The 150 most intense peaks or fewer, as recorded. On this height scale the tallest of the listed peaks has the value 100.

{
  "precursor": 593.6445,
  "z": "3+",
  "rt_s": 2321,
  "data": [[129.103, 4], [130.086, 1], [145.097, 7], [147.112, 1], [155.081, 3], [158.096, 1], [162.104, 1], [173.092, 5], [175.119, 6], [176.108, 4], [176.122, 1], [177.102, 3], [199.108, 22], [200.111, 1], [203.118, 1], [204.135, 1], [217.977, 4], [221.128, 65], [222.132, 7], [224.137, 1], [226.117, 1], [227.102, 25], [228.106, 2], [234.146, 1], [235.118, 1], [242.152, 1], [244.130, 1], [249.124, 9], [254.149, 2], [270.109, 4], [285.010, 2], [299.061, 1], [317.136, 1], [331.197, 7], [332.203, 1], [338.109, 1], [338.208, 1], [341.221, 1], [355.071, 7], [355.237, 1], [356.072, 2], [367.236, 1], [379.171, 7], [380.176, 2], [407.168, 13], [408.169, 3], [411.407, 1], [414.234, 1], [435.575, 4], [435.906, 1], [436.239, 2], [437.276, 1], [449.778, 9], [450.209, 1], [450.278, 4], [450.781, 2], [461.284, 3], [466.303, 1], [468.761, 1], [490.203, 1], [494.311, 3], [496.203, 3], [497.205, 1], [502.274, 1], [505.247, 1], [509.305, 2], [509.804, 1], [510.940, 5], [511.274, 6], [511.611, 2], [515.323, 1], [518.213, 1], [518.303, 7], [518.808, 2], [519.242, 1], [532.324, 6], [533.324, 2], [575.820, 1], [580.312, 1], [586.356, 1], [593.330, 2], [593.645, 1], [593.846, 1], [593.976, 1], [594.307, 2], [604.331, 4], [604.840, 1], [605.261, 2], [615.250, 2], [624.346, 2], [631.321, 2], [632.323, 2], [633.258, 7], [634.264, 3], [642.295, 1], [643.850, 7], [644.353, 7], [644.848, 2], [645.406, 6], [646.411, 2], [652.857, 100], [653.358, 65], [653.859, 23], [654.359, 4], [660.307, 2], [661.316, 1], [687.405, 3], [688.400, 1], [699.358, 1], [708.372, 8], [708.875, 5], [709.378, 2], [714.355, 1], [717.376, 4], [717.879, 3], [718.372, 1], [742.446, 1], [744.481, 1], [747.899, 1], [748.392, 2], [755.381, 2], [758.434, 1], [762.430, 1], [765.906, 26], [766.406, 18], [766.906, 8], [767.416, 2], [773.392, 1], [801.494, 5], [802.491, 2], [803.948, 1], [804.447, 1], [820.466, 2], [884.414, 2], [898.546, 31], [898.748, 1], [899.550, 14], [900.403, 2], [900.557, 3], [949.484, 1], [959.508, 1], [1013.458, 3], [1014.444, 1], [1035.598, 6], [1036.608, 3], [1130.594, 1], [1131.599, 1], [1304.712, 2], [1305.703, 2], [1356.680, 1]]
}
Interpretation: TFPEPGDHPGVLATGKR (confidence 0.99)
Monoisotopic mass: 1777.9111 Da
Precursor error: +0.3 ppm
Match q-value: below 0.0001
Organism: Mus musculus
Observed mass: 1777.912 Da
Ion assignments: y13^2+ (652.857) | y13^2+ isotope (653.358) | a2 (221.128) | y9 (898.546) | y15^2+ (765.906) | int. PE (227.102) | y13^2+ 2nd isotope (653.859) | int. PE-28 (199.108) | y15^2+ isotope (766.406) | y9 isotope (899.550) | int. PGDH (407.168) | y9^2+ (449.778) | b2 (249.124) | y14-18^2+ (708.372) | y15^2+ 2nd isotope (766.906) | y13-18^2+ (643.850) | int. PEPGDH (633.258) | a2 isotope (222.132) | y13-18^2+ isotope (644.353) | y10^2+ (518.303) | y1 (175.119) | y5 (532.324) | y6 (645.406) | y15^3+ isotope (511.274) | y10 (1035.598) | y14-18^2+ isotope (708.875) | y15^3+ (510.940) | y8 (801.494) | y14^2+ (717.376) | y9^2+ isotope (450.278) | int. PGD (270.109) | y13^2+ 3rd isotope (654.359) | y12^2+ (604.331) | y10 isotope (1036.608) | y4 (461.284) | int. PEPGD (496.203) | y14^2+ isotope (717.879) | int. PGDH isotope (408.169) | y9 2nd isotope (900.557) | int. PG (155.081) | int. PEPGDH isotope (634.264) | y10^2+ isotope (518.808) | p^3+ 2nd isotope (594.307) | y13 (1304.712) | y13-18^2+ 2nd isotope (644.848) | y10-18^2+ (509.305) | int. PE isotope (228.106) | y8 isotope (802.491) | y14-18^2+ 2nd isotope (709.378) | y9^2+ 2nd isotope (450.781) | int. PGV (254.149) | y5 isotope (533.324) | y15^3+ 2nd isotope (511.611) | y6 isotope (646.411) | int. PE-28 isotope (200.111) | y10-18^2+ isotope (509.804) | p^3+ isotope (593.976) | y11^2+ (575.820) | p^3+ (593.645) | y1 isotope (176.122) | int. PGVL (367.236) | int. GVLA (341.221) | int. HP (235.118) | int. PEPGD isotope (497.205)
Further peaks fit a co-eluting peptide: ATPRPTPVNSATAALPSK (3+, m/z 593.66): y1 (147.112) | b2 (173.092) | y2 (234.146) | y3 (331.197) | y5 (515.323) | y6 (586.356) | b6 (624.346) | y7 (687.405) | b8 (820.466)

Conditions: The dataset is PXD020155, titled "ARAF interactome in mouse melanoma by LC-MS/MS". This sample is of Mus musculus origin. Sample conditions: strain: NRAS-mutated mouse melanoma cells; material: cultured melanoma cells; medium: HAM F-12 with 10% fetal bovine serum; extract: anti-ARAF immunoprecipitation, on-bead tryptic digest. For digestion, trypsin was used. Run on Q Exactive HF-X, fragmented with HCD.